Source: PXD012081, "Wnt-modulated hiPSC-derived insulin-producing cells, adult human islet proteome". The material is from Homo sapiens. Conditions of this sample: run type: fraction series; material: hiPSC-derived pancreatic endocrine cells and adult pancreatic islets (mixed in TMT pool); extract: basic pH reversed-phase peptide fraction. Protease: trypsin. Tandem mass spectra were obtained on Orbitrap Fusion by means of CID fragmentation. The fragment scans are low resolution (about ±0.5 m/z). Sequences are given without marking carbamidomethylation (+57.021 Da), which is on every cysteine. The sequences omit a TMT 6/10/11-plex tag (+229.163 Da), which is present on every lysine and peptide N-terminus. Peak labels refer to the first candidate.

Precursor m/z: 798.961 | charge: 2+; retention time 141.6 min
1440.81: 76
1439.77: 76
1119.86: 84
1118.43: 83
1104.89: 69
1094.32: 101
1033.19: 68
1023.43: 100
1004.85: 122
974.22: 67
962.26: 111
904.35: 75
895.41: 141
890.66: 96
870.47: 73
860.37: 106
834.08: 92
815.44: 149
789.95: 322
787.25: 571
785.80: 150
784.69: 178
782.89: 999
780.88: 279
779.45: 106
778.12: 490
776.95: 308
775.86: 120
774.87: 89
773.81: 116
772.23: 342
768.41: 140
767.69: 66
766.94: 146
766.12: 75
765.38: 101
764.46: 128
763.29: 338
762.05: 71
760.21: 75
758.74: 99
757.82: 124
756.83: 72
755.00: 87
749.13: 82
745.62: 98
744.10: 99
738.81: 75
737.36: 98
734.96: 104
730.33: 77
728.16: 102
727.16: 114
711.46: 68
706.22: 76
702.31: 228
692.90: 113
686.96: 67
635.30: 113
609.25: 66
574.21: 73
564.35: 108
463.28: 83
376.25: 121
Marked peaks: {"y1": 376.25, "y2": 463.28, "y3": 564.35, "y4": 635.30, "y6": 895.41, "y7": 1023.43, "b3": 574.21, "b4": 702.31, "b5": 815.44, "precursor-H2O++": 789.95}
Hits:
1. SWAQIFATSK (secure)
PTMs: only the fixed ones | Formula: C69[13C]8H119N15[15N]2O19 | Theoretical neutral mass: 1595.9077 Da | Matched intensity: 16% | Backbone bonds with an ion: 7 of 9 | From protein: Protein MMS22-like (MMS22L, Q6ZRQ5) | Observed mass: 1595.907 Da